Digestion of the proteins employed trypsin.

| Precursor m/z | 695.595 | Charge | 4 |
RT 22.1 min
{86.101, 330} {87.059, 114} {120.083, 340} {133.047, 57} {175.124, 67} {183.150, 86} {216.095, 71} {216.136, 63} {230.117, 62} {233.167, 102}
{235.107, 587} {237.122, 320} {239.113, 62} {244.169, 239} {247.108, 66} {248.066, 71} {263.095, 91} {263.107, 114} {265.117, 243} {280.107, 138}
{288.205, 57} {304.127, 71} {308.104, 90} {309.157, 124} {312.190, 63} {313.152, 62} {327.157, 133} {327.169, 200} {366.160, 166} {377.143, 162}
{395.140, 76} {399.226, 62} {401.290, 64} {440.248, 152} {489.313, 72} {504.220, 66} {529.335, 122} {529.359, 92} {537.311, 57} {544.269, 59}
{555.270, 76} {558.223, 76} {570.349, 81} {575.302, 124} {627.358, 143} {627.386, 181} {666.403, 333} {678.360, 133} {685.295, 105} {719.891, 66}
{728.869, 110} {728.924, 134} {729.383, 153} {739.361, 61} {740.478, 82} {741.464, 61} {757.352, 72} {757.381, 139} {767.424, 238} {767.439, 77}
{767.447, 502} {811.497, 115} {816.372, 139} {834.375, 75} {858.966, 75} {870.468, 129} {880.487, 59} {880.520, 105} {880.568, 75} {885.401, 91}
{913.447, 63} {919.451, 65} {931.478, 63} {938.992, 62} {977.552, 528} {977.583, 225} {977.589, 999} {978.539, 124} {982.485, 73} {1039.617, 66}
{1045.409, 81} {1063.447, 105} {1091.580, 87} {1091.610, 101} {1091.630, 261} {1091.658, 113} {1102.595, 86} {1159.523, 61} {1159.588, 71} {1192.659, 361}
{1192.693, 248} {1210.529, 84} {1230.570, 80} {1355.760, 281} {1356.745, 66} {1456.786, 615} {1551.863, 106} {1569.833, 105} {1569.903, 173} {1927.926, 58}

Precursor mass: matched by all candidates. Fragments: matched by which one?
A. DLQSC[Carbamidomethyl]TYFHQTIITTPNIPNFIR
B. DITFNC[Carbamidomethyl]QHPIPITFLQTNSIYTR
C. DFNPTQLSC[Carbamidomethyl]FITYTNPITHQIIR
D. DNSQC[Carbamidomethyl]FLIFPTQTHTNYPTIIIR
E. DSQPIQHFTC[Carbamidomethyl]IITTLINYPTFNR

Answer C: DFNPTQLSC[Carbamidomethyl]FITYTNPITHQIIR. Matched b and y ions stand at 1 for A, 2 for B, 19 for C, 3 for D and 0 for E.

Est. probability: 0.99
Assigned peaks:
120.083,immonium F
235.107,a2
237.122,int. TY-CO
239.113,int. TH
247.108,int. TY-H2O
263.107,b2
265.117,int. TY
288.205,y2
308.104,int. C[Carbamidomethyl]F
312.190,int. PIT
313.152,int. NPT
377.143,b3
395.140,int. SC[Carbamidomethyl]F
401.290,y3
440.248,int. PTQL
529.335,y4
537.311,y9-H2O(2+)
558.223,b5-NH3
666.403,y5
685.295,b6-H2O
719.891,y12-H2O(2+)
767.447,y6
816.372,b7
858.966,y14(2+)
880.520,y7
885.401,b8-H2O
938.992,y15(2+)
977.589,y8
1063.447,b9
1091.630,y9
1192.693,y10
1210.529,b10
1355.760,y11
1456.786,y12
1551.863,y13-H2O
1569.903,y13